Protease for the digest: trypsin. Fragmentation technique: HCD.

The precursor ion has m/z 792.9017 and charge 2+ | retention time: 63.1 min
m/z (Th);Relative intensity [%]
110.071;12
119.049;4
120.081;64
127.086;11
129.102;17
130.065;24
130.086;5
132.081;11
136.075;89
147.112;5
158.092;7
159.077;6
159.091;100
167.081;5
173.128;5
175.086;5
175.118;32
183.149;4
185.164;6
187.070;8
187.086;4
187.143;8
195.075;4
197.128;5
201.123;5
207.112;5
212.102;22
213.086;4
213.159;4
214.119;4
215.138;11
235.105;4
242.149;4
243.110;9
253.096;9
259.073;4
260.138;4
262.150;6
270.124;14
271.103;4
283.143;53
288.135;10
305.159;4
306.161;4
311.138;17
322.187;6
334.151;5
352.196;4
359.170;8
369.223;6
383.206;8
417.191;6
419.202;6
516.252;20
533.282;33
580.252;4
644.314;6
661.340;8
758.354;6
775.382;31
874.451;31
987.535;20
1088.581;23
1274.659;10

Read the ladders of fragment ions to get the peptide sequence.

The 2+ precursor ion, m/z 792.9017, has neutral mass 1583.789 Da.

y series from the C-terminal end, starting value H2O + H+ (19.018):
y1 175.118: +156.100 = R
y2 322.187: +147.069 = F
y4 533.282: +211.095 = possibly N + P
y5 661.340: +128.058 = Q
y6 775.382: +114.042 = N
y7 874.451: +99.069 = V
y8 987.535: +113.084 = L/I
y9 1088.581: +101.046 = T
y10 1274.659: +186.078 = W
Spacing between the final y ion and MH+: 310.14 = possibly F + Y

These steps get as far as [gap 310.14]WTLVNQ[gap 211.095]FR, leaving the gaps open. Mass does not tell L from I, so L stands for either.

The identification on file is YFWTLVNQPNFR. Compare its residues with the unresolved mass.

- YF: calculated 310.132, observed 310.14
- PN: calculated 211.096, observed 211.095
The peptide's calculated mass is 1583.788 Da.

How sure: high
Marked peaks:
imm F 120.081
imm Y 136.075
y1-NH3 158.092
imm W 159.091
y1 175.118
LV-CO internal 185.164
TL-CO internal 187.143
TL-H2O internal 197.128
PN internal 212.102
LV internal 213.159
VN internal 214.119
TL internal 215.138
NQ internal 243.110
WT-CO internal 260.138
WT-H2O internal 270.124
a2 283.143
WT internal 288.135
y2-NH3 305.159
b2 311.138
y2 322.187
PNF internal 359.170
y3-NH3 419.202
y4-NH3 516.252
y4 533.282
b4-H2O 580.252
y5-NH3 644.314
y5 661.340
y6-NH3 758.354
y6 775.382
y7 874.451
y8 987.535
y9 1088.581
y10 1274.659